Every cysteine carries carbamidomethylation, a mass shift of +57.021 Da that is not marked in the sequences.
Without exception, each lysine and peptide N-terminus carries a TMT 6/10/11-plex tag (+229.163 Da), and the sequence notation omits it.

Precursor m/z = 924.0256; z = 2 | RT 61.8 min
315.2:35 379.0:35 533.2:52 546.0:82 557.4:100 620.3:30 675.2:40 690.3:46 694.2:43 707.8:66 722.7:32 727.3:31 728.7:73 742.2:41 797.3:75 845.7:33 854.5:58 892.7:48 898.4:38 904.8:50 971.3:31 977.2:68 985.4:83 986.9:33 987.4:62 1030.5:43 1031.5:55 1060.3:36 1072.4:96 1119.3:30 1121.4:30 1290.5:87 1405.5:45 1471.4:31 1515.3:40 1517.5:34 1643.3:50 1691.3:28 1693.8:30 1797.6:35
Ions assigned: y9 1290.5 | y10 1405.5 | b5 742.2 | b7 1030.5 | a1 315.2
Call: LVDGQCQISLQK
Match probability: 0.90
PTMs: only the fixed ones; Calculated mass: 1846.0388 Da; Precursor error: -1.2 ppm; Explained intensity: 13%; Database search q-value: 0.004

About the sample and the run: Species listed for the study: Homo sapiens and Bos taurus. Conditions of this sample: strain: MM.1S; material: cells. Peptides were generated by digestion with trypsin. Peptides were fragmented with CID and the spectra were recorded on Orbitrap Fusion Lumos. The fragment scans are low resolution (about ±0.5 m/z).